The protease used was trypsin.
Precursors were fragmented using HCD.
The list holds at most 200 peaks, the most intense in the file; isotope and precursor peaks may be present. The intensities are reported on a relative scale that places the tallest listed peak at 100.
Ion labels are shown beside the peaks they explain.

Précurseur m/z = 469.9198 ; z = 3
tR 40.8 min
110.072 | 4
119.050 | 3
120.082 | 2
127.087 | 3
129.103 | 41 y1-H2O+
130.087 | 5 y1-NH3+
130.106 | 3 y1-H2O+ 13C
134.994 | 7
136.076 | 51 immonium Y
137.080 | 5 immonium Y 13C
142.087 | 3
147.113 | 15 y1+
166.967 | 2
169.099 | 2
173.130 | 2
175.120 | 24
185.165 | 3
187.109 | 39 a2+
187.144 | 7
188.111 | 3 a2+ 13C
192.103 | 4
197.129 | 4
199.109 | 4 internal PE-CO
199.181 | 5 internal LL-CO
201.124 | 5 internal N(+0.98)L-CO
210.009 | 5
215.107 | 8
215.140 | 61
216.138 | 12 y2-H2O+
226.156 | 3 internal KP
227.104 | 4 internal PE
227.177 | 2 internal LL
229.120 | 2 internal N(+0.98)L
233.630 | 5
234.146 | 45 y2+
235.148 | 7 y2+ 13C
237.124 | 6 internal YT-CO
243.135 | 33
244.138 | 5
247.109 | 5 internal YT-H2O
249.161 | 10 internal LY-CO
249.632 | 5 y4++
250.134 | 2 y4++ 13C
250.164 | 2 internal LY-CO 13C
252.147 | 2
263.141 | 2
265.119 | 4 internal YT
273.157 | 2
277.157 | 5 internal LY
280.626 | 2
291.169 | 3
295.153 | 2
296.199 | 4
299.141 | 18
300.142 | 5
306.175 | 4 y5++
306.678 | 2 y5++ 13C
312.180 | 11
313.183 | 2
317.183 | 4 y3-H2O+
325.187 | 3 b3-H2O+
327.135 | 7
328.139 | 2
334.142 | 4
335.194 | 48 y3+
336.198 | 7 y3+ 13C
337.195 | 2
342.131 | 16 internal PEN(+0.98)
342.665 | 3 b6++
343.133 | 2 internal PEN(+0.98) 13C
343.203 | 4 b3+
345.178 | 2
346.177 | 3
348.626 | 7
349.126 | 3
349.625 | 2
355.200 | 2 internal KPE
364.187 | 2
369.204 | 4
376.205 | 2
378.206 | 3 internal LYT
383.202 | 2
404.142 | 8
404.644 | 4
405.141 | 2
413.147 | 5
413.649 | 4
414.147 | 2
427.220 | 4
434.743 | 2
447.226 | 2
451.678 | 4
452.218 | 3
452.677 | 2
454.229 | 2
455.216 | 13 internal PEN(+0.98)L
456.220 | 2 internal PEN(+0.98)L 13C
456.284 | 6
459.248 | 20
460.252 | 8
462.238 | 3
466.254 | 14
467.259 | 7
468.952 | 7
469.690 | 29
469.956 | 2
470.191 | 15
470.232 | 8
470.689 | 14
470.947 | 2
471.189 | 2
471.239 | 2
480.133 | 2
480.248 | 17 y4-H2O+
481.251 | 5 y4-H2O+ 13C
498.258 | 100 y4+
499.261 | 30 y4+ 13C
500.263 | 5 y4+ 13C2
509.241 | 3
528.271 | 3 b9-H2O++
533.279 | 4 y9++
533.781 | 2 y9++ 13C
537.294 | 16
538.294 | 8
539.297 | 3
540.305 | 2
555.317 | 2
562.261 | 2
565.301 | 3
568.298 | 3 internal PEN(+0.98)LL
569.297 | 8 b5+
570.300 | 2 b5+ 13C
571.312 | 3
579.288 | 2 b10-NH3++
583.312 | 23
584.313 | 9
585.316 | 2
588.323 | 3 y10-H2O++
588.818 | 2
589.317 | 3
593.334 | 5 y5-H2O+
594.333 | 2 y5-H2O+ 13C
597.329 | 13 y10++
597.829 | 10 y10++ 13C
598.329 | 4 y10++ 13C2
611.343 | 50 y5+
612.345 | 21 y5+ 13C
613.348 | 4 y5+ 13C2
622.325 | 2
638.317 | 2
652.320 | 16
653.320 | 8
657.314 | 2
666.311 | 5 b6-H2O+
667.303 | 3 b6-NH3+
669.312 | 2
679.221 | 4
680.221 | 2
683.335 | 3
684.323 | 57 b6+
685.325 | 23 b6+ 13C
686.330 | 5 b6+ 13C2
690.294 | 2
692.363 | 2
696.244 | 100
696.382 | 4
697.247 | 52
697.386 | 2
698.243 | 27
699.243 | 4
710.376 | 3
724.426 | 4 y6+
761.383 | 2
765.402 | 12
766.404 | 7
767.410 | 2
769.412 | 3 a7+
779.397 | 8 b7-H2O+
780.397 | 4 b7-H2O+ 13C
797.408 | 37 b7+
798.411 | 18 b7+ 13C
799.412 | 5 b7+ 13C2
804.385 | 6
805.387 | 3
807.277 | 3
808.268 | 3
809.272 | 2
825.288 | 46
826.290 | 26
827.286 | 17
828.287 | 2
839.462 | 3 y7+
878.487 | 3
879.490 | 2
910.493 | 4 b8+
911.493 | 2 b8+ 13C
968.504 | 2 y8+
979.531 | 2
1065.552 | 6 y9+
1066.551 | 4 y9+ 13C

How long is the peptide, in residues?
12 residues in total.

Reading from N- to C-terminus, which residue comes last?
The residue is lysine (K).

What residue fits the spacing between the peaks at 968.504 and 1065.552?
The interval measures 97.048 and matches proline (P), residue mass 97.053.

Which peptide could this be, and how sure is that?
DVKPEN(+0.98)LLYTSK
Reliability: near certain